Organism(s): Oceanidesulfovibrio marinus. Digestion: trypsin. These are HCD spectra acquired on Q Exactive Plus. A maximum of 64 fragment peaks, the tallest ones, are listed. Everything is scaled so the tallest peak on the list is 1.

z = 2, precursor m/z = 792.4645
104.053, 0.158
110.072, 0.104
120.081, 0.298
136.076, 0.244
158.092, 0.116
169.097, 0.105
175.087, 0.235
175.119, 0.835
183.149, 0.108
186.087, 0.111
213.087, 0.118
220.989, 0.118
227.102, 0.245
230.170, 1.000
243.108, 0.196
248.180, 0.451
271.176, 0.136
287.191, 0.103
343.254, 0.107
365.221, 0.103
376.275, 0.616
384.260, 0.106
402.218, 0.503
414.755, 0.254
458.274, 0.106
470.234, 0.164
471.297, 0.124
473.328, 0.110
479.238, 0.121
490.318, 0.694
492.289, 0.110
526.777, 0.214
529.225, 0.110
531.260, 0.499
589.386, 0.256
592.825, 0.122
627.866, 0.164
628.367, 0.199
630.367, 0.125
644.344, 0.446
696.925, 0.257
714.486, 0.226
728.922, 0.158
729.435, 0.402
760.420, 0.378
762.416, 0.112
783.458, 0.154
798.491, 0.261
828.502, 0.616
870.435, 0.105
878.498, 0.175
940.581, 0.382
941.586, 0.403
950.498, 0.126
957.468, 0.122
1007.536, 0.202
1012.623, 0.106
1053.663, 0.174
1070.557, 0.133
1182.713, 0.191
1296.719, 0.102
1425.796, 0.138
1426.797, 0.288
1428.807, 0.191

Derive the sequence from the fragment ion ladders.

The precursor appears at m/z 792.4645 with charge 2+; its neutral mass is 1582.914 Da.

y series, read from the C-terminus, beginning at water plus a proton (19.018):
y1 175.119: +156.101 = R
y? 714.486: +539.367 = a gap (residues unknown)
y? 940.581: +226.095 = a gap consistent with E + P
y? 1053.663: +113.082 = L/I
y? 1182.713: +129.050 = E
From the final y ion to the full peptide (MH+): 401.21 = a gap consistent with D + G, after taking off the terminal +229.16

Start at 1.007 (a proton) and follow the b series from the N-terminus:
b1 287.191: +286.184 = G with the terminal +229.16
b2 402.218: +115.027 = D
b3 531.260: +129.042 = E
b4 644.344: +113.084 = L/I
b6 870.435: +226.091 = a gap consistent with E + P
b7 957.468: +87.033 = S
b8 1070.557: +113.089 = L/I
b10 1296.719: +226.162 = maybe L/I + L/I
Step from the last b ion to MH+ less water: 269.19 = a gap consistent with L/I + R

The complement of y 175.119 lies 113.09 from b 1296.719: L/I

From these steps alone: (tmt)-GDEL<gap 226.091>SL<gap 226.162>LR. Mass does not tell L from I, so L stands for either.

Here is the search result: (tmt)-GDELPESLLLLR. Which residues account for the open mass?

Gap 226.091 -> PE (226.095)
Gap 226.162 -> LL (226.168)
Whole peptide: calculated 1582.913 Da, measured 1582.914.

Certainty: 0.99
Fragment assignments:
y(1)-NH3 158.09
y(1) 175.12
whole tag 230.17
y(2)-NH3 271.18
b(1) 287.19
y(3)-NH3 384.26
b(2) 402.22
b(3) 531.26
b(4) 644.34
y(6) 714.49
parent-H2O²⁺ 783.46
b(6) 870.44
y(8) 940.58
y(8)+i 941.59
b(7) 957.47
y(9) 1053.66
b(8) 1070.56
y(10) 1182.71
b(10) 1296.72